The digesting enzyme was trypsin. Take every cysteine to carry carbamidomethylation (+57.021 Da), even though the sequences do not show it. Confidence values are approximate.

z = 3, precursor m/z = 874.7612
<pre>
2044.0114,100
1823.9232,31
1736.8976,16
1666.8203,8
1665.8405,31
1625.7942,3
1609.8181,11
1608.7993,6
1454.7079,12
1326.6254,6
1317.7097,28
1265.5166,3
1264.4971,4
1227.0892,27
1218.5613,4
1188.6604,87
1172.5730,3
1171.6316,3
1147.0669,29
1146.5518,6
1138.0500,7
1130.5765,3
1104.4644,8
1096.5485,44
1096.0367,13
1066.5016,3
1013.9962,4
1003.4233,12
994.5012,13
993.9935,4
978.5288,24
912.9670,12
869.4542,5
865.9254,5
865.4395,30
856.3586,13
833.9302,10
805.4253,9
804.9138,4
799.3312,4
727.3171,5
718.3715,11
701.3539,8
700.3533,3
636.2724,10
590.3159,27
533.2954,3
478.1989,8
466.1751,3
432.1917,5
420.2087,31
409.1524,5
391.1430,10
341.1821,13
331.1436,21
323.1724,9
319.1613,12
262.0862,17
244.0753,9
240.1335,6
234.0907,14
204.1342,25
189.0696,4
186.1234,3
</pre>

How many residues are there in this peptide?
25 residues in total.

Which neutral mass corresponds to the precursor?
M = (m/z − 1.00728) × 3 = 2621.262 Da.

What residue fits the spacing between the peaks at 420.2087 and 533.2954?
Between the peaks lies a gap of 113.0867, matching leucine or isoleucine (L/I), for which the residue mass is 113.0841.

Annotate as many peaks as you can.
y2 204.1342
y3 319.1613
y4 420.2087
y5 533.2954
y6 590.3159
y7 718.3715
y8 865.4395
y9 978.5288
y11 1188.6604
y12 1317.7097
y15^2+ 804.9138
y16 1665.8405
y17 1736.8976
y18 1823.9232
y19^2+ 993.9935
y20 2044.0114
y21^2+ 1096.0367
y22^2+ 1146.5518
b3 331.1436
b4 432.1917
b6 636.2724
b7 799.3312
y2-H2O 186.1234
y7-H2O 700.3533
y7-NH3 701.3539
y11-NH3 1171.6316
y20-NH3^2+ 1013.9962
y22-NH3^2+ 1138.0500
int CT-CO 234.0907
int CT-H2O 244.0753
int CT 262.0862
int CTF-H2O 391.1430
int CTF 409.1524
int CTFG 466.1751

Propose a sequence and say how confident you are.
  AVCTFGYSAGPGHEPILFQGITDGK | 99%

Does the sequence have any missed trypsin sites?
No site was missed.